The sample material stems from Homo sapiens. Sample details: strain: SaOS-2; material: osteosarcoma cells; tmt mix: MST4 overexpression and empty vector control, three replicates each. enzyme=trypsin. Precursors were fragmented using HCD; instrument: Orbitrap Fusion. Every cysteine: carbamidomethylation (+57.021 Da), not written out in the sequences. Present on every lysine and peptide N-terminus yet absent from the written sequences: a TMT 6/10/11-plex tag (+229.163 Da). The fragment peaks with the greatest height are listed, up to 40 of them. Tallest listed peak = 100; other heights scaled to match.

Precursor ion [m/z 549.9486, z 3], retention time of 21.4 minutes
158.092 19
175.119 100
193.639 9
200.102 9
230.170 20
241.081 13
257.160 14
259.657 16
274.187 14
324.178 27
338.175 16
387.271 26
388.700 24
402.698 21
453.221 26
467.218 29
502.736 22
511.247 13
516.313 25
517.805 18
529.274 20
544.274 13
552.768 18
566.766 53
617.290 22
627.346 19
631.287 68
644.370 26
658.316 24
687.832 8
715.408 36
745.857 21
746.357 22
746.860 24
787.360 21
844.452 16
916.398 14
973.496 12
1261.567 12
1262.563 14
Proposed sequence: RCEEEAQEIVR (0.99)
Modifications: only the fixed ones | Precursor mass error: -0.6 ppm | Share of listed intensity explained: 74% | Species: Homo sapiens | Precursor neutral mass: 1646.824 Da | Order taken from the database: C2-E3
Peak identities:
- 175.12: y1
- 274.19: y2
- 387.27: y3
- 516.31: y4
- 644.37: y5
- 715.41: y6
- 844.45: y7
- 973.50: y8
- 1262.56: y10
- 193.64: b1++
- 338.18: b3++
- 402.70: b4++
- 467.22: b5++
- 502.74: b6++
- 566.77: b7++
- 1261.57: b8
- 631.29: b8++
- 687.83: b9++
- 158.09: y1-NH3
- 257.16: y2-NH3
- 627.35: y5-NH3
- 529.27: b2-NH3
- 658.32: b3-NH3
- 787.36: b4-NH3
- 916.40: b5-NH3
- 544.27: parent-NH3+++
- 200.10: internal-AQ
- 230.17: intact tag